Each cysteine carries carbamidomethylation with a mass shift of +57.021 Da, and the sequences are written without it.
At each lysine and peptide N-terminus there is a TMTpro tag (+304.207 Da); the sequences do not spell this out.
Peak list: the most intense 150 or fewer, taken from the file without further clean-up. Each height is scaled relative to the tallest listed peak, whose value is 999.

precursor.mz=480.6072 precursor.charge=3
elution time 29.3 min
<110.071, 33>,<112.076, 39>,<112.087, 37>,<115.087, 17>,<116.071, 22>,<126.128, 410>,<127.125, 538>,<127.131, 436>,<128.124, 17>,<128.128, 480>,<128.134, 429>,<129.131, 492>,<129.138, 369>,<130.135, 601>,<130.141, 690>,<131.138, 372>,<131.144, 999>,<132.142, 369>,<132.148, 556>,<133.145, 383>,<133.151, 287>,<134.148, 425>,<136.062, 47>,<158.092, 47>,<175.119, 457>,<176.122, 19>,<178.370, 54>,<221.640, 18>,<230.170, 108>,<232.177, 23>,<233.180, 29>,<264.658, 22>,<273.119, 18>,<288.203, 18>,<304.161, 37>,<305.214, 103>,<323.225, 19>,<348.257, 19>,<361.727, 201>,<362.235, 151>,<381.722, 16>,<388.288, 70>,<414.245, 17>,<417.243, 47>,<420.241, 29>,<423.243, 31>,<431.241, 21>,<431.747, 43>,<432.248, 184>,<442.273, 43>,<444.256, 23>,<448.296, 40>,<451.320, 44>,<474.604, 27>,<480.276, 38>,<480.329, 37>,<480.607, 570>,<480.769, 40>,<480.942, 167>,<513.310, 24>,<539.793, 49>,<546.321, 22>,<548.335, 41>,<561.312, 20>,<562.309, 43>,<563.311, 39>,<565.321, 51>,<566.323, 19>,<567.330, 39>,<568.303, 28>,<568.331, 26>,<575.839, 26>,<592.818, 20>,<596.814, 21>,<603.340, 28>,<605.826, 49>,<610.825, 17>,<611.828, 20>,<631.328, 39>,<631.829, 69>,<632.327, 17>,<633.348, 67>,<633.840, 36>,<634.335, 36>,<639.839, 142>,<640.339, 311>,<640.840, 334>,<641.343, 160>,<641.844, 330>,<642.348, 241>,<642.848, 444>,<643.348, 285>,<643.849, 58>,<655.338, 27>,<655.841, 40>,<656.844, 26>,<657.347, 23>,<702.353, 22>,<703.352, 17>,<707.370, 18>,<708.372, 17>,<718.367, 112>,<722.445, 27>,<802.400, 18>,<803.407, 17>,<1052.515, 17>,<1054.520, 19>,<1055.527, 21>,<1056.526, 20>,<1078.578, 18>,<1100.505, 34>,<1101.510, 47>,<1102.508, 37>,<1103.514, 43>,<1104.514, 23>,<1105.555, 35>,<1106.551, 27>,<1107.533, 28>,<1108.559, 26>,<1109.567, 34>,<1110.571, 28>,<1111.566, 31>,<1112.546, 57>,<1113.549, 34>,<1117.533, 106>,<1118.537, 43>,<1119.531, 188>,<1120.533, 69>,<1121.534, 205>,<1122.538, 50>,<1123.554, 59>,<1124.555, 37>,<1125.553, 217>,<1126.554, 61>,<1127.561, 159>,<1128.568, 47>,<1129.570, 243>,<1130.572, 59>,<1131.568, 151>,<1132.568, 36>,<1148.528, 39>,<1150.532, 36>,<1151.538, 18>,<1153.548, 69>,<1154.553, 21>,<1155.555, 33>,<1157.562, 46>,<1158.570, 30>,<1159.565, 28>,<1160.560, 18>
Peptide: GPSGDKDR
Match confidence: very strong, 98%
Runners-up: -
Elemental formula: C48[13C]14H104N14[15N]4O20; Calculated mass: 1438.8025 Da; Bonds covered: 6 of 7; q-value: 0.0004; Protein: Cystathionine beta-synthase (Cbs, Q91WT9); Residues: 31-38; Measured neutral mass: 1438.800 Da
Fragment assignments:
112.09,Imm-R-NH3
126.13,tag reporter
127.13,tag reporter
127.13,tag reporter
128.12,tag reporter
128.13,tag reporter
128.13,tag reporter
129.13,tag reporter
129.14,tag reporter
130.14,tag reporter
130.14,tag reporter
131.14,tag reporter
131.14,tag reporter
132.14,tag reporter
132.15,tag reporter
133.15,tag reporter
133.15,tag reporter
134.15,tag reporter
158.09,y(1)-NH3
175.12,y(1)
176.12,y(1) isotope
273.12,y(2)-NH3
305.21,cleaved tag
361.73,y(3)^2+
362.24,b(1)
474.60,p-H2O^3+
480.61,p^3+
480.94,p^3+ isotope
539.79,y(7)^2+
546.32,b(3)
567.33,b(6)-NH3^2+
575.84,b(6)^2+
603.34,b(4)
633.35,b(7)^2+
718.37,b(5)
722.45,y(3)
1078.58,y(7)

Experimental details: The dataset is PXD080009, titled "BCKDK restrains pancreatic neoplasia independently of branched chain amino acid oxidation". The sample derives from Mus musculus. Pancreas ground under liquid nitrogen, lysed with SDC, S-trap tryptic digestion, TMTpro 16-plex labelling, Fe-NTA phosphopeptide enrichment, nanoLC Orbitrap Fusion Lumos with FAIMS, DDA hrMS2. Sample conditions: material: pancreas tissue; extract: phosphopeptide enrichment (Fe-NTA). Proteins were digested with trypsin. Setup: Orbitrap Fusion Lumos, HCD.